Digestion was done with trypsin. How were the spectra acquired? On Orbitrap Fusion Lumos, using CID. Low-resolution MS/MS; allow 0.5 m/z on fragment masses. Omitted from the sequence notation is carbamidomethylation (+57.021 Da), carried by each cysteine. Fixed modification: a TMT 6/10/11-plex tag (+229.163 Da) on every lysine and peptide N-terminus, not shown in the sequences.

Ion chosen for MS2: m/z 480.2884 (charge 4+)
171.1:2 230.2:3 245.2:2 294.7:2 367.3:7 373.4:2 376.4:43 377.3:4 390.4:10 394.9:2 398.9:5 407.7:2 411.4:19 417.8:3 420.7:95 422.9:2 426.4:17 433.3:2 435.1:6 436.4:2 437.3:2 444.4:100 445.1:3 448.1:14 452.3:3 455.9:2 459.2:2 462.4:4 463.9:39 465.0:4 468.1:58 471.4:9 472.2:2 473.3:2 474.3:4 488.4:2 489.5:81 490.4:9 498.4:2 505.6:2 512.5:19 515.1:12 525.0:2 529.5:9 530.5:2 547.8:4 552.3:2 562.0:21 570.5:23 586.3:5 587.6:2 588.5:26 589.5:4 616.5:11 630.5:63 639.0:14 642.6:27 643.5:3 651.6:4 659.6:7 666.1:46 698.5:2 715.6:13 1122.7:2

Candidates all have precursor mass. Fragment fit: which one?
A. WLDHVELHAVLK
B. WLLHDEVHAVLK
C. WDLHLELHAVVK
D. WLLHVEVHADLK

Select B (WLLHDEVHAVLK).

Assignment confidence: 0.99
Peak labels:
| m/z | ion |
|---|---|
| 294.7 | y3^2 |
| 376.4 | y1 |
| 377.3 | y1 13C |
| 390.4 | b4^2 |
| 398.9 | y5^2 |
| 420.7 | b8^3 or y9-18^3 |
| 426.4 | y9^3 |
| 444.4 | b9^3 |
| 448.1 | b5^2 or y6^2 |
| 471.4 | y2-18 or b10-18^3 |
| 489.5 | y2 |
| 490.4 | y2 13C |
| 512.5 | b6^2 |
| 515.1 | b11^3 |
| 529.5 | b2 |
| 530.5 | b2 13C |
| 570.5 | y8^2 or y3-18 |
| 588.5 | y3 |
| 589.5 | y3 13C |
| 630.5 | b8^2 |
| 639.0 | y9^2 |
| 642.6 | b3 |
| 643.5 | b3 13C |
| 659.6 | y4 |
| 666.1 | b9^2 |
| 715.6 | b10^2 |
| 1122.7 | b7 |